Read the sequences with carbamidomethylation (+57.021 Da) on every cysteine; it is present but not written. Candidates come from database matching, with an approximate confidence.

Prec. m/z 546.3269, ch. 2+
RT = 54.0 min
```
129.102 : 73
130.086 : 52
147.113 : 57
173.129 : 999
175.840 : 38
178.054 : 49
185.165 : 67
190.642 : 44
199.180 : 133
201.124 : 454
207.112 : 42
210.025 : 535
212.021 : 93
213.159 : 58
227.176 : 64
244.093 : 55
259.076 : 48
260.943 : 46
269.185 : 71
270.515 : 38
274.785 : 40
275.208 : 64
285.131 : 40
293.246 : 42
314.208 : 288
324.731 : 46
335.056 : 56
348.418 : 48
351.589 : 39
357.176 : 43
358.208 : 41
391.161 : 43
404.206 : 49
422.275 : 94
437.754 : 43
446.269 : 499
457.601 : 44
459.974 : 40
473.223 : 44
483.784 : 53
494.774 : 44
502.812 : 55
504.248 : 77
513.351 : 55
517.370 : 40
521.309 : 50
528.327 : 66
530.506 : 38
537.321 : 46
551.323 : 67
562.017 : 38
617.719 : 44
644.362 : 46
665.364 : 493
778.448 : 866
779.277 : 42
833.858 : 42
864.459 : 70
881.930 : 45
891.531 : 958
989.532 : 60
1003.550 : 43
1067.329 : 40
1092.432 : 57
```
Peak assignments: 147.113 = y1, 275.208 = y2, 422.275 = y3, 551.323 = y4, 665.364 = y5, 778.448 = y6, 891.531 = y7, 446.269 = y7++, 502.812 = y8++, 201.124 = b2, 314.208 = b3, 129.102 = y1-H2O, 130.086 = y1-NH3, 437.754 = y7-NH3++, 173.129 = a2, 537.321 = parent-H2O++, 199.180 = internal-LI-CO, 227.176 = internal-LI, 244.093 = internal-NE, 357.176 = internal-INE, 391.161 = internal-NEF, 504.248 = internal-INEF
Top candidate: SLIINEFKK
Confidence: very high
Modifications: none
Theoretical neutral mass: 1090.6386 Da
Precursor mass error: +0.6 ppm
Matched intensity: 69%
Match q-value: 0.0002
Protein match: Small ribosomal subunit protein uS15 (rpsO, Q3ZXV7)
Taxon: Dehalococcoides mccartyi
Precursor neutral mass: 1090.639 Da

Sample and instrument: Sample: Dehalococcoides mccartyi CBDB1. Sample details: strain: CBDB1; material: cells; medium: carbonate-buffered synthetic medium with acetate, hydrogen and 1,2,3-trichlorobenzene. The proteins were cleaved with trypsin.